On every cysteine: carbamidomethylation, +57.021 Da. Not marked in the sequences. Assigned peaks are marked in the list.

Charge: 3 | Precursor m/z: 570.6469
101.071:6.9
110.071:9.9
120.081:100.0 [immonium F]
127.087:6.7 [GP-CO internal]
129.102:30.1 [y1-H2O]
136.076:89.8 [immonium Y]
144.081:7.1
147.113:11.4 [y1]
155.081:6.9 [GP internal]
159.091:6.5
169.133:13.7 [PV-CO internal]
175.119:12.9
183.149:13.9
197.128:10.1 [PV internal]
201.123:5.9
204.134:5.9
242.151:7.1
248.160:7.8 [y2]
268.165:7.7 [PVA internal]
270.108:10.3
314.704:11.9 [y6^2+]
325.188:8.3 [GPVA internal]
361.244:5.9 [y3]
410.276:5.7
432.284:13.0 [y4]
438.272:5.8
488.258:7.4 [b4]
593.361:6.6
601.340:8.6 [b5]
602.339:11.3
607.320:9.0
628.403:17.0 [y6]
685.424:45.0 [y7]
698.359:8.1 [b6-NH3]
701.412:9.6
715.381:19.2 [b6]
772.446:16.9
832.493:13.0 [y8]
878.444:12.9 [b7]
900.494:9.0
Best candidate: KVMEINYFGPVALTK [0.99]
Molecular formula: C80H128N18O21S | Error: -2.0 ppm | Share of listed intensity explained: 74% | Measured neutral mass: 1708.919 Da | Order not shown by the fragments: K1-E4, P10-V11

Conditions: The sample originates from Mus musculus. Experimental condition: genotype: wild type; material: kidney; extract: integral membrane fraction (carbonate-extracted); time: adult. Enzymatic digestion was performed using trypsin.